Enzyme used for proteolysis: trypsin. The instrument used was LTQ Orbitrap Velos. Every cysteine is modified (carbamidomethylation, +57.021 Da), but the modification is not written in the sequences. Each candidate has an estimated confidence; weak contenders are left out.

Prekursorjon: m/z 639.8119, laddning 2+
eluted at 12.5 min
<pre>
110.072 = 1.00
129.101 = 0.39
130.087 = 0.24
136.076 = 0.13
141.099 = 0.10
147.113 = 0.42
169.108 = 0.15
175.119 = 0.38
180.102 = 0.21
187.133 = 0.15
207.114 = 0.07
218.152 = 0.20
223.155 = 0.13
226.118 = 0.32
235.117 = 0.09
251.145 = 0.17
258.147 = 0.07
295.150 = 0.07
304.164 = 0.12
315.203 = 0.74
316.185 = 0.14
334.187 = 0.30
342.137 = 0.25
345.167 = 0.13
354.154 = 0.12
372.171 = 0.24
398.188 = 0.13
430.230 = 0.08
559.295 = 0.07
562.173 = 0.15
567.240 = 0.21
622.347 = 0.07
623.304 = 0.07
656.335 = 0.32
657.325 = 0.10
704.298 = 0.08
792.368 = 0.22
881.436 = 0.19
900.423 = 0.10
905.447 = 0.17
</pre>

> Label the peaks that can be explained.
147.113 (y1 +K), 218.152 (y2 +A), 315.203 (y3 +P), 430.230 (y4 +D), 656.335 (y6 +PE), 881.436 (y8 +PQ), 398.188 (b3 +LM(ox)H), 623.304 (b5 +PQ), 129.101 (y1-H2O), 130.087 (y1-NH3), 334.187 (b3-CH4SO), 900.423 (b8-CH4SO), 226.118 (internal PQ), 567.240 (internal PQPED), 110.072 (imm. H)

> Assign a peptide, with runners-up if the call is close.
{"LM(ox)HPQPEDPAK": "firm"}

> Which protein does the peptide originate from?
S-arrestin (Sag, P20443), residues 356 to 366.